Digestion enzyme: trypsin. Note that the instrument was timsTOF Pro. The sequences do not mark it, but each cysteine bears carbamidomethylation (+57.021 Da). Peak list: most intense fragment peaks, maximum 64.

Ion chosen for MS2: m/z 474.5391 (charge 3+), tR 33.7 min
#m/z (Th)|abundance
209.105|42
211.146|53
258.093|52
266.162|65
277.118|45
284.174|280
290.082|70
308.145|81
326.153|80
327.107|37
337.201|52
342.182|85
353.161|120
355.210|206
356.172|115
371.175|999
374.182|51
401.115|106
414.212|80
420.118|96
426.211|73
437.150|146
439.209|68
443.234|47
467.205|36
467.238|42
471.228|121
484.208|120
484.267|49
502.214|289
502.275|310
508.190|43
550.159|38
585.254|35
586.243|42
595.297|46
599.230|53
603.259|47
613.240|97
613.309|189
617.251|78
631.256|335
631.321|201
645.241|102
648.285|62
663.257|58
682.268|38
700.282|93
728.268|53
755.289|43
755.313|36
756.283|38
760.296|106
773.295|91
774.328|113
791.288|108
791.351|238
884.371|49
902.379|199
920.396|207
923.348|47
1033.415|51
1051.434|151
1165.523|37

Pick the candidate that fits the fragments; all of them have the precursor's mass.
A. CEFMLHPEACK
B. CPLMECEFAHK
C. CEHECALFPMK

B

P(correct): 99%
Fragment matches:
- 209.105: internal AH
- 211.146: internal PL
- 258.093: b2
- 266.162: y2-H2O
- 277.118: internal EF
- 284.174: y2
- 290.082: internal EC
- 337.201: y3-H2O
- 342.182: internal PLM
- 353.161: b3-H2O
- 355.210: y3
- 356.172: internal FAH
- 371.175: b3
- 437.150: internal CEF
- 471.228: internal PLME
- 484.208: b4-H2O
- 484.267: y4-H2O
- 502.214: b4
- 502.275: y4
- 508.190: internal CEFA
- 603.259: a5
- 613.240: b5-H2O
- 613.309: y5-H2O
- 631.256: b5
- 631.321: y5
- 760.296: internal PLMECE
- 774.328: y6-NH3
- 791.288: b6
- 791.351: y6
- 902.379: y7-H2O
- 920.396: y7
- 1033.415: y8-H2O
- 1051.434: y8